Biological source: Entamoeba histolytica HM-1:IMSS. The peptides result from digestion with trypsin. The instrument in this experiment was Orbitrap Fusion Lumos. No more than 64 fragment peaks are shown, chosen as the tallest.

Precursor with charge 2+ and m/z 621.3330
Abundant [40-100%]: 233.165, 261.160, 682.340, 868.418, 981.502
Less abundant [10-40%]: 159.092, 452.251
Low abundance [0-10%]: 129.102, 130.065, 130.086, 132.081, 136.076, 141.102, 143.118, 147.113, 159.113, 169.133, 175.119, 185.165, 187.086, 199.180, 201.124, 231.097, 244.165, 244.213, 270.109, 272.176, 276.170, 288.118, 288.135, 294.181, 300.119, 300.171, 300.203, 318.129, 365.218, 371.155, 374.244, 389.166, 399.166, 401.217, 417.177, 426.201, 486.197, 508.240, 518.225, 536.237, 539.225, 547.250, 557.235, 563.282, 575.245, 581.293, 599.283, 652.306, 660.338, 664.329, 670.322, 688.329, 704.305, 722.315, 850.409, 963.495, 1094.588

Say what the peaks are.
- 129.102: y1-18
- 130.086: y1-17
- 147.113: y1
- 159.092: imm(W)
- 231.097: internal TE
- 233.165: a2
- 261.160: b2
- 270.109: internal ESA-18
- 272.176: internal IW-28
- 276.170: y2-18
- 288.118: internal ESA
- 288.135: internal WT
- 294.181: y2
- 300.119: internal TES-18
- 300.171: internal IW
- 318.129: internal TES
- 365.218: y3
- 374.244: b3
- 389.166: internal TESA
- 399.166: internal WTE-18
- 401.217: internal IWT
- 417.177: internal WTE
- 426.201: y7-17^2+
- 452.251: y4
- 563.282: y5-18
- 581.293: y5
- 664.329: y6-18
- 682.340: y6
- 850.409: y7-18
- 868.418: y7
- 963.495: y8-18
- 981.502: y8
- 1094.588: y9

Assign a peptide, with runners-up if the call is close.
FIIWTESAFK
Estimated probability: 99%

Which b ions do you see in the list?
b2 and b3.